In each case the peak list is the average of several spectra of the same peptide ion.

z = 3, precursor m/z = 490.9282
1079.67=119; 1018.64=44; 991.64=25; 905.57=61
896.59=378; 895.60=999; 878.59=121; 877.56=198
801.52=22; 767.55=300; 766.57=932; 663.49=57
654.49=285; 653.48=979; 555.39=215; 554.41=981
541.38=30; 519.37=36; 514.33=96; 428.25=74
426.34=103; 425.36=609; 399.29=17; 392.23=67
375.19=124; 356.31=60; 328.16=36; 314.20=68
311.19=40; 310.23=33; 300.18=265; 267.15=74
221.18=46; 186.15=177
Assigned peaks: 425.36: y3 +HLR, 554.41: y4 +E, 653.48: y5 +V, 766.57: y6 +L, 895.60: y7 +E, 1079.67: y9 +AL, 392.23: b3 +YNN, 877.56: y7-H2O, 991.64: y8-NH3, 375.19: b3-NH3, 801.52: b7-NH3, 426.34: y3 isotope, 555.39: y4 isotope, 767.55: y6 isotope, 878.59: y7-H2O isotope, 896.59: y7 isotope
Proposed peptide: YNNALELVEHLR
Chance of being right: 99%
Modified residues: none
Calculated monoisotopic mass: 1469.7627 Da
Residues the ladder does not order: Y1-N3, A4-L5, H10-R12

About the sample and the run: The sample was sourced from Zea mays. Fragmented by HCD. Fragments were measured at unit resolution, so match them within 0.5 m/z.